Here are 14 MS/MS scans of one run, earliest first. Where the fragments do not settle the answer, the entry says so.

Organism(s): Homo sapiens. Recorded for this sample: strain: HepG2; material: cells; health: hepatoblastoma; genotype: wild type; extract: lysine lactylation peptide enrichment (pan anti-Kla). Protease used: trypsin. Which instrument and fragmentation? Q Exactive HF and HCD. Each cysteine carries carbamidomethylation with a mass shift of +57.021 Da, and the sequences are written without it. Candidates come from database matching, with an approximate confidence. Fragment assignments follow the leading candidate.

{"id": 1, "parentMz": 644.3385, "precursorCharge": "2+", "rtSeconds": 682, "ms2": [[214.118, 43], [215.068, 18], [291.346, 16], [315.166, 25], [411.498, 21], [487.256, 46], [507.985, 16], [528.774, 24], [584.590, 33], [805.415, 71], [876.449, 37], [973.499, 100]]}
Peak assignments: 805.415 (y7), 876.449 (y8 +A), 973.499 (y9 +P), 487.256 (y9 2+), 214.118 (b2 +VN), 315.166 (b3 +T), 528.774 (y10-H2O 2+)
Suggested sequence: VNTPAGSSQK(+72.02)AR, very low, 35%
Precursor neutral mass: 1286.662 Da

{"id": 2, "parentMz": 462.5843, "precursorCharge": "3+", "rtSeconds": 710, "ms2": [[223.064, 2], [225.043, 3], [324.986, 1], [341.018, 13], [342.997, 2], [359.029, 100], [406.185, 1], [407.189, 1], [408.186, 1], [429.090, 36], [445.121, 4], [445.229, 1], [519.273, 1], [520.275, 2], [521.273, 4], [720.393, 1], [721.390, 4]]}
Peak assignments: -
Suggested sequence: no reliable match
Precursor neutral mass: 1384.731 Da

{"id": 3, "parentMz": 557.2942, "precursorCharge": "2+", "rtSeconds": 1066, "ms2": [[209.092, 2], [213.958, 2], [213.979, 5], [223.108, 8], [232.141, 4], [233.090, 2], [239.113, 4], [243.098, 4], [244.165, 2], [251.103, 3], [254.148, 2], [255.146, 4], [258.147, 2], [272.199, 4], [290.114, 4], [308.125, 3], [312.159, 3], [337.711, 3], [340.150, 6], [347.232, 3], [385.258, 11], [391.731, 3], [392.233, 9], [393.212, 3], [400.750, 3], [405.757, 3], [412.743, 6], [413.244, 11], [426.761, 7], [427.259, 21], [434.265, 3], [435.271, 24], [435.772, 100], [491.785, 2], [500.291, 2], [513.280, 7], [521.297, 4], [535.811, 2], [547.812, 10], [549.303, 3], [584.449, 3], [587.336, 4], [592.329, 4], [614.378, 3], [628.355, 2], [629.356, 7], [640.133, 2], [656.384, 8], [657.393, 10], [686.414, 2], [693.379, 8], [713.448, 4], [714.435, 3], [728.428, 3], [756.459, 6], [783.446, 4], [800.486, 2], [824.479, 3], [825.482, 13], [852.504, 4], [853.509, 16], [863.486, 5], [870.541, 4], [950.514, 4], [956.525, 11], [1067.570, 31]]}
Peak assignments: 347.232 (y2 +K(+72.02)K), 434.265 (y3 +S), 521.297 (y4 +S), 592.329 (y5 +A), 693.379 (y6 +T), 863.486 (y8 +GL), 950.514 (y9 +S), 251.103 (b2 +YS), 308.125 (b3 +G), 233.090 (b2-H2O), 290.114 (b3-H2O), 223.108 (a2)
Suggested sequence: YSGLTASSK(+72.02)K, low, 40%
Precursor neutral mass: 1112.574 Da

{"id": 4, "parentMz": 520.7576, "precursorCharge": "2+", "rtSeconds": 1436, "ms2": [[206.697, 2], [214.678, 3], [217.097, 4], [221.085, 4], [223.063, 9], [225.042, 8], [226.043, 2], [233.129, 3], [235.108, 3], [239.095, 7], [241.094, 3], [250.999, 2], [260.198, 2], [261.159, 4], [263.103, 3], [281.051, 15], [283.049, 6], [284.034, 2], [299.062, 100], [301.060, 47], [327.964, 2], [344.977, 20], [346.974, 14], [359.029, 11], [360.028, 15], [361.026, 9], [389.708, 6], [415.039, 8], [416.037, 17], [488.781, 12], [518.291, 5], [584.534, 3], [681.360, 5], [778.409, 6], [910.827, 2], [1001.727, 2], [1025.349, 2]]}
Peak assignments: 261.159 (y2 +NK), 518.291 (y4 +GK(+72.02)), 681.360 (y5 +Y), 778.409 (y6 +P), 389.708 (y6 2+), 263.103 (b2 +FD), 235.108 (a2)
Suggested sequence: FDPYGK(+72.02)NK, very low, 35%
Precursor neutral mass: 1039.501 Da

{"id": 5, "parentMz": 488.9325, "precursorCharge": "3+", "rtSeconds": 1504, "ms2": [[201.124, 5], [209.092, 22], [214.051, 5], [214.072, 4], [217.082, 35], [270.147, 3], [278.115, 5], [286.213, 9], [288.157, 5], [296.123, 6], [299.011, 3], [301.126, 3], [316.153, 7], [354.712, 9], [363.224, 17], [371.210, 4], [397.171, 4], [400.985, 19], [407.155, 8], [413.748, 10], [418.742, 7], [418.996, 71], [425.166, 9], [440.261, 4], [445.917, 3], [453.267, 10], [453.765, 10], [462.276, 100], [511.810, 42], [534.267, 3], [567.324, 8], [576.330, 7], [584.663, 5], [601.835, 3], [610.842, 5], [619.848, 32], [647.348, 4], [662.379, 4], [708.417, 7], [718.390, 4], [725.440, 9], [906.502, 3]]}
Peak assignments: 725.440 (y5), 363.224 (y5 2+), 413.748 (y6 2+ +T), 462.276 (y7 2+ +P), 511.810 (y8 2+ +V), 576.330 (y9 2+ +E), 619.848 (y10 2+ +S), 445.917 (y11 3+ +P), 708.417 (y5-NH3), 354.712 (y5-NH3 2+), 453.267 (y7-H2O 2+), 453.765 (y7-NH3 2+), 567.324 (y9-H2O 2+), 610.842 (y10-H2O 2+), 209.092 (b2-H2O), 296.123 (b3-H2O), 425.166 (b4-H2O), 217.082 (int(SE)), 316.153 (int(SEV))
Suggested sequence: EPSEVPTPK(+72.02)RPR, moderate, 70%
Precursor neutral mass: 1463.776 Da

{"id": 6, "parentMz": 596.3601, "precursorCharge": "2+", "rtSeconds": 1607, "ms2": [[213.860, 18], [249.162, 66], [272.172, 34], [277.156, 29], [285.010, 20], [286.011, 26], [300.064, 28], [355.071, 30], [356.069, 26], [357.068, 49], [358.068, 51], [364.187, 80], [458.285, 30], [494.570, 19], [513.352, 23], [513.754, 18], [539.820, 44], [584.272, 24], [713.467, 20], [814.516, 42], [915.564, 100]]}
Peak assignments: 272.172 (y2 +PR), 513.352 (y4 +IK), 713.467 (y5 +K(+72.02)), 814.516 (y6 +T), 915.564 (y7 +T), 458.285 (y7 2+), 539.820 (y8 2+ +Y), 277.156 (b2 +IY), 249.162 (a2)
Suggested sequence: IYTTK(+72.02)IKPR, high, 90%
Protein match: Neuroblast differentiation-associated protein AHNAK (AHNAK, Q09666); Location: 124-132; Precursor neutral mass: 1190.706 Da

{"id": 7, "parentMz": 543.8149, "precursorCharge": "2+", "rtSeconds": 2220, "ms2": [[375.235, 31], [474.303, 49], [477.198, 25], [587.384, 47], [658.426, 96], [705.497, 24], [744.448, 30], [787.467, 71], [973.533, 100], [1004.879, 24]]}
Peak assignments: 375.235 (y2 +K(+72.02)R), 474.303 (y3 +V), 587.384 (y4 +I), 658.426 (y5 +A), 787.467 (y6 +E), 973.533 (y8 +GE)
Suggested sequence: IGEEAIVK(+72.02)R, high, 90%
Protein match: Zinc finger and BTB domain-containing protein 4 (ZBTB4, Q9P1Z0); Location: 608-616; Precursor neutral mass: 1085.615 Da

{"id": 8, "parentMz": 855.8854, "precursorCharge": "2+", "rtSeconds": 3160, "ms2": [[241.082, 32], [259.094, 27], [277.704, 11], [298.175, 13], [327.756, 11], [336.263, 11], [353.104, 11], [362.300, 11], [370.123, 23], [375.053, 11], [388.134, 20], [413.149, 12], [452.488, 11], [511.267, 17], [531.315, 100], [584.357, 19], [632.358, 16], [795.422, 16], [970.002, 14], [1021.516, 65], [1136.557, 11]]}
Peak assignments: 531.315 (y4), 632.358 (y5 +T), 795.422 (y6 +Y), 1021.516 (y8 +PE), 511.267 (y8 2+), 1136.557 (y9 +D), 259.094 (b2 +EE), 388.134 (b3 +E), 241.082 (b2-H2O), 370.123 (b3-H2O), 298.175 (int(PK(+72.02)))
Suggested sequence: EEEWDPEYTPK(+72.02)SK with an M+1 precursor, moderate, 70%
Precursor neutral mass: 1709.756 Da (M+1 peak)

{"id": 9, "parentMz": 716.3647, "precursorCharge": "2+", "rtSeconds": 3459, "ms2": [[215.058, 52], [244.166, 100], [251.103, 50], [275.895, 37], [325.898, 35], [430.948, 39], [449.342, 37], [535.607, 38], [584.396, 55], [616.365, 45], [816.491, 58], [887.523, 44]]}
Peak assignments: 244.166 (y2 +PK), 616.365 (y5 +TK(+72.02)A), 816.491 (y7 +TV), 887.523 (y8 +A), 251.103 (b2 +YS)
Suggested sequence: YSFM(+15.99)ATVTK(+72.02)APK, low, 40%
Precursor neutral mass: 1430.715 Da

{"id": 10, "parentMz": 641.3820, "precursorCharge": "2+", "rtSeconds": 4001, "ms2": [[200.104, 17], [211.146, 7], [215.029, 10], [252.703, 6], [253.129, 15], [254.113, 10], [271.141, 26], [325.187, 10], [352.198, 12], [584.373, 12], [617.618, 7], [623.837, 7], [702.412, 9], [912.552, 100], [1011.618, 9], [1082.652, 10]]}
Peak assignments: 702.412 (y5), 912.552 (y7 +PL), 1011.618 (y8 +V), 1082.652 (y9 +A), 200.104 (b2 +QA), 271.141 (b3 +A), 253.129 (b3-H2O), 254.113 (b3-NH3), 352.198 (b4-H2O), 211.146 (int(PL))
Suggested sequence: QAAVPLVK(+72.02)VER, very low, 35%
Precursor neutral mass: 1280.749 Da

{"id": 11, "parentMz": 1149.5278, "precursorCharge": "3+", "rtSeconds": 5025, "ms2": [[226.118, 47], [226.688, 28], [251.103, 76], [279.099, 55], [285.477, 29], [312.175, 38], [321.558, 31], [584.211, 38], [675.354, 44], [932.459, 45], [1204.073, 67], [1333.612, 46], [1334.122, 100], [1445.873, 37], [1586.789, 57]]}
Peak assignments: 312.175 (y2 +HR), 675.354 (y4 +K(+72.02)Y), 932.459 (y7 +AAD), 1586.789 (y15), 1333.612 (y26 2+), 279.099 (b2 +DY), 251.103 (a2), 226.118 (int(PQ)), 1334.122 (y26 2+ 13C)
Suggested sequence: DYYNPQPYPSYEGGAGTPSGTAAAVAADK(+72.02)YHR, low, 40%
Precursor neutral mass: 3445.562 Da

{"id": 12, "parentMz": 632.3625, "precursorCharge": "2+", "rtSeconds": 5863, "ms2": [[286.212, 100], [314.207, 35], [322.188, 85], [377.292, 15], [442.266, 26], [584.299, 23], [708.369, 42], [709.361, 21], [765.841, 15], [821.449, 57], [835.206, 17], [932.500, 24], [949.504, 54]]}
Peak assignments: 322.188 (y2 +FR), 708.369 (y6), 821.449 (y7 +L), 949.504 (y8 +Q), 314.207 (b2 +K(+72.02)L), 442.266 (b3 +Q), 286.212 (a2)
Suggested sequence: K(+72.02)LQLSLADFR with an M+1 precursor, low, 40%
Precursor neutral mass: 1262.710 Da (M+1 peak)

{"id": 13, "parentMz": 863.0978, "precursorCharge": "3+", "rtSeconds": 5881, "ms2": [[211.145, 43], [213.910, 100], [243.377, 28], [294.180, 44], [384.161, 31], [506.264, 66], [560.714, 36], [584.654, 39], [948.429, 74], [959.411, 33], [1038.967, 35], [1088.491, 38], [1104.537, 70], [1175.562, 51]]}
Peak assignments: 294.180 (y2 +FK), 506.264 (y4 +PD), 948.429 (y8), 1175.562 (y10 +NL), 1088.491 (b10)
Suggested sequence: TADNATK(+72.02)NAEPLINLDVNNPDFK with an M+1 precursor, low, 40%
Precursor neutral mass: 2586.272 Da (M+1 peak)

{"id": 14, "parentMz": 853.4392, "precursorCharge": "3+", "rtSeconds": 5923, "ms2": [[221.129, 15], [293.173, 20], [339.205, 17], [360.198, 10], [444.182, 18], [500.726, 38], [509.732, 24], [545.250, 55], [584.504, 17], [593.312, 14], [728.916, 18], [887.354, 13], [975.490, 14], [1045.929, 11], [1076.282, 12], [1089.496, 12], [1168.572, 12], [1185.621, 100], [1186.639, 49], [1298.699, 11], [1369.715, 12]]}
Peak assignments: 360.198 (y3 +ANR), 975.490 (y8), 1185.621 (y10 +PL), 593.312 (y10 2+), 1298.699 (y11 +L), 1089.496 (b11), 887.354 (b9-H2O), 339.205 (int(PLQ))
Suggested sequence: M(+15.99)PSESAAQSLAVALPLQTK(+72.02)ADANR with an M+1 precursor, low, 40%
Precursor neutral mass: 2557.296 Da (M+1 peak)